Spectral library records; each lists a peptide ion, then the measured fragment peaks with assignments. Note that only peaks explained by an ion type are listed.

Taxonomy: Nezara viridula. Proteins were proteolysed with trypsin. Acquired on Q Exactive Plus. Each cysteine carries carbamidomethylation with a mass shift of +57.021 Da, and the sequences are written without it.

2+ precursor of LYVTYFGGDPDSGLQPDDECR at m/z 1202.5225
<peaks>
175.118/2 y1
201.122/3 internal-VT
237.124/2 internal-TY-CO
249.158/15 a2
265.118/6 internal-TY
277.154/29 b2
311.138/2 internal-YF
335.149/11 y2
346.174/12 internal-YVT-H2O
364.184/3 internal-YVT
376.224/7 b3
377.145/8 internal-FGGD
394.175/2 internal-TYF-H2O
412.186/3 internal-TYF
459.258/12 b4-H2O
464.191/14 y3
477.268/10 b4
579.218/16 y4
598.279/6 internal-PDSGLQ
622.322/9 b5-H2O
640.332/3 b5
694.241/2 y5
769.388/3 b6-H2O
787.403/3 b6
791.296/100 y6
901.340/3 y7-H2O
902.333/7 y7-NH3
919.355/15 y7
1016.471/6 b9
1032.435/3 y8
1089.461/10 y9
1176.490/24 y10
1370.558/3 y12-H2O
1388.573/95 y12
1503.598/9 y13
1560.615/11 y14
1600.607/2 y15-NH3
1617.639/44 y15
1764.709/33 y16
1927.778/10 y17
2028.812/7 y18
2029.828/10 y18+i
</peaks>
Confidence in the match: confident, 99%

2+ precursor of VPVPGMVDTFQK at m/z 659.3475
<peaks>
101.071/2 Imm-Q
120.081/6 Imm-F
129.102/5 y1-H2O
130.086/2 y1-NH3
147.113/6 y1
155.081/5 internal-PG
169.133/44 a2
197.128/86 b2
257.161/1 y2-H2O
258.145/3 y2-NH3
268.201/3 a3
275.172/3 y2
276.134/1 internal-FQ
278.186/1 b3-H2O
286.121/4 internal-PGM
296.197/22 b3
385.190/5 internal-VPGM
393.251/1 b4
422.237/3 y3
500.216/8 internal-PGMVD
502.749/1 y9-H2O²⁺
511.752/56 y9²⁺
523.287/12 y4
561.288/4 y10²⁺
581.314/1 b6
601.265/2 internal-PGMVDT
609.810/3 y11²⁺
638.315/7 y5
720.347/1 y6-NH3
737.381/5 y6
795.403/2 b8
868.420/4 y7
896.447/1 b9
925.442/12 y8
1004.484/4 y9-H2O
1022.496/100 y9
1043.519/1 b10
1121.564/12 y10
1218.622/2 y11
</peaks>
Confidence in the match: confident, 99%